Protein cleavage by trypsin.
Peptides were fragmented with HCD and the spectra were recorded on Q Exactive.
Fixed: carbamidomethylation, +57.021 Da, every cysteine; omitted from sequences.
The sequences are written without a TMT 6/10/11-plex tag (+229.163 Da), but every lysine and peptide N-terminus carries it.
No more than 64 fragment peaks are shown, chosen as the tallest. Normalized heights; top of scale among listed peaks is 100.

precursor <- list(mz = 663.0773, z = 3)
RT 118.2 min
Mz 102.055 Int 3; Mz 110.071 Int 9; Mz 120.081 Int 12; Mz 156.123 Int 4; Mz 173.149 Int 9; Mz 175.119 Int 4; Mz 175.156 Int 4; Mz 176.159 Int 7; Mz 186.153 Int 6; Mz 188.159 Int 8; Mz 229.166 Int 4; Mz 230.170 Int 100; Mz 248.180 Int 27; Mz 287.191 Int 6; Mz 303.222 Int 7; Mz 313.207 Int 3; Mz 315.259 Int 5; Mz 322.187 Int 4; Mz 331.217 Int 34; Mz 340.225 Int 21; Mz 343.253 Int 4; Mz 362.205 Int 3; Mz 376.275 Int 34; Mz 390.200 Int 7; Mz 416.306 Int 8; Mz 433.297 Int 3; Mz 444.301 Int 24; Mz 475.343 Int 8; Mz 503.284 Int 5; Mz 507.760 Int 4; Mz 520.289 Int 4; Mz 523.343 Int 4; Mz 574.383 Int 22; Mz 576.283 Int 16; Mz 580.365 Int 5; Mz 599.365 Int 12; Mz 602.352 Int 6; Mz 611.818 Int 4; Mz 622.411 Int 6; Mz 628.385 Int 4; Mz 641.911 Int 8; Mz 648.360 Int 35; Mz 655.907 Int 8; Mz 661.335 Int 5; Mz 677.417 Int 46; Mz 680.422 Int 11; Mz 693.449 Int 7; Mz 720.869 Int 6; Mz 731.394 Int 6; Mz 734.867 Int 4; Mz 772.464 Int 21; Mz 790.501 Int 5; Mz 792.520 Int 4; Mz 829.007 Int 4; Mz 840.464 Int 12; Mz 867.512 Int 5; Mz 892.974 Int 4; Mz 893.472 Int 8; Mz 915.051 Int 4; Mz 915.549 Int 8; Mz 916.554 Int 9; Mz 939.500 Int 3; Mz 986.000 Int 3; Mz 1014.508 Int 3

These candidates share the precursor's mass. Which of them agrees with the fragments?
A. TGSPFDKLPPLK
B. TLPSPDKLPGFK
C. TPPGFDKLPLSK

Candidate B, TLPSPDKLPGFK. Matched b and y fragment ions: 3 for A, 15 for B and 3 for C.

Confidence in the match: firm
Labelled peaks: [(120.081, "imm F"), (230.170, "cleaved tag"), (303.222, "a1"), (331.217, "b1"), (376.275, "y1"), (416.306, "a2"), (444.301, "b2"), (523.343, "y2"), (574.383, "y6^2+"), (580.365, "y3"), (599.365, "b7^2+"), (628.385, "b4"), (655.907, "b8^2+"), (677.417, "y4"), (680.422, "y8^2+"), (772.464, "y10^2+"), (790.501, "y5"), (829.007, "y11^2+"), (840.464, "b6"), (867.512, "PSPDKL internal")]